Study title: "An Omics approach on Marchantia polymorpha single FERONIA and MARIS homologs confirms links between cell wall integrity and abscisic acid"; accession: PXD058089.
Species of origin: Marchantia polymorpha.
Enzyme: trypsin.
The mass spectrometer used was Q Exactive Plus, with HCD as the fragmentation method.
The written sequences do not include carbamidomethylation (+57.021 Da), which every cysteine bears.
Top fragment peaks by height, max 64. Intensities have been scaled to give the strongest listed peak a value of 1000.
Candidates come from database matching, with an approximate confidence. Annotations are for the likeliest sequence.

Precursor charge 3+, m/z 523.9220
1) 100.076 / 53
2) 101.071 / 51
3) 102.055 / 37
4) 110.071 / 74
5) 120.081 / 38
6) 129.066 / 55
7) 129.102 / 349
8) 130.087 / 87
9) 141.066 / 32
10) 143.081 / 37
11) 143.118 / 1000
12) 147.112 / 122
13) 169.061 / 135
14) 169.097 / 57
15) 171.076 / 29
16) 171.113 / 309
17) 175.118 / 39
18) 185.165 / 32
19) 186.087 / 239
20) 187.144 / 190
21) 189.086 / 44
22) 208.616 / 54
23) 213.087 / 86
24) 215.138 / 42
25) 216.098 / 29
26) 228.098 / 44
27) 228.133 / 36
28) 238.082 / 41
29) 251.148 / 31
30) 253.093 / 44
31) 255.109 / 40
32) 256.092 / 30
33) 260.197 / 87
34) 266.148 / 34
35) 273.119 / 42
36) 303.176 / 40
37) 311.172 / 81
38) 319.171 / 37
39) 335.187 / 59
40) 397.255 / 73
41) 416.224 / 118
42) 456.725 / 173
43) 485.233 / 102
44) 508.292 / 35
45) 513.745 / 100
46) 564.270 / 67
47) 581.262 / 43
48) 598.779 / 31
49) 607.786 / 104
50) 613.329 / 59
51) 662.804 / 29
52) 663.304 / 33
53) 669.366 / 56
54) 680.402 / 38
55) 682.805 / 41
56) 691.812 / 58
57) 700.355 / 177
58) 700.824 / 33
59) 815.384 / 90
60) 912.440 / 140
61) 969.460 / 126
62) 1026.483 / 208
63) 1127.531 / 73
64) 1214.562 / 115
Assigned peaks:
101.07 → immonium Q
102.06 → immonium E
110.07 → immonium H
129.10 → y1-H2O
130.09 → y1-NH3
143.12 → a2
147.11 → y1
171.08 → int ST-H2O
171.11 → b2
186.09 → int GQ
189.09 → int ST
213.09 → int PD
216.10 → int QS
228.13 → b3
251.15 → int HL
255.11 → int GQS-H2O
260.20 → y2
273.12 → int GQS
397.26 → y3
456.73 → y8++
485.23 → y9++
508.29 → y4-H2O
513.75 → y10++
564.27 → y11++
598.78 → y12-H2O++
607.79 → y12++
613.33 → y5
662.80 → y13-H2O++
663.30 → y13-NH3++
691.81 → y14-NH3++
700.36 → y6
815.38 → y7
912.44 → y8
969.46 → y9
1026.48 → y10
1127.53 → y11
1214.56 → y12
Putative peptide: AVGQSTGGPDSSEHLK
Estimated probability: 99%
Monoisotopic mass: 1568.7431 Da